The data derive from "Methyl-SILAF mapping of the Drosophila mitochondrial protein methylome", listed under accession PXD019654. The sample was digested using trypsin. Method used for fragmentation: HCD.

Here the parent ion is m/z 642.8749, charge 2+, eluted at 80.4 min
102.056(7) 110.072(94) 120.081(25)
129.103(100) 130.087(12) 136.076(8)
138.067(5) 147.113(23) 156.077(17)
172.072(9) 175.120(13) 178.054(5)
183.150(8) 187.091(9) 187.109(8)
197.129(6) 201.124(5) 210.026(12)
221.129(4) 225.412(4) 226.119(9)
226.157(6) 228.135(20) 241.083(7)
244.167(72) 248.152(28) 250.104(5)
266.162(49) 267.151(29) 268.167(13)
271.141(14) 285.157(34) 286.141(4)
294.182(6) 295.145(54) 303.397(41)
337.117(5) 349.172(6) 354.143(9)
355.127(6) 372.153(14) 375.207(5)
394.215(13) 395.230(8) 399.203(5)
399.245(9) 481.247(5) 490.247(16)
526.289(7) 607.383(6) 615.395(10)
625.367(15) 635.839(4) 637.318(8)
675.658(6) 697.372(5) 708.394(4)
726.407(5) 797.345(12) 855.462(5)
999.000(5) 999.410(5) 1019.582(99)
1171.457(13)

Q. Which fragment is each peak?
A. 147.113 (y1), 294.182 (y2), 395.230 (y3), 607.383 (y5), 1019.582 (y9), 266.162 (b2), 129.103 (y1-H2O), 130.087 (y1-NH3), 248.152 (b2-H2O), 526.289 (PISDI internal), 110.072 (imm. H), 120.081 (imm. F)

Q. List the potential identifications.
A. HKPISDIVTFK [near certain, 99%]

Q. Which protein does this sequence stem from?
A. Insulin-degrading enzyme (Ide, P22817), residues 956 to 966.

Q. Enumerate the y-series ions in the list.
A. y1, y2, y3, y5 and y9.

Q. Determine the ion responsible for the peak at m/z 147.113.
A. The peak at m/z 147.113 is assigned to y1, which represents the last residue (K), charge 1+.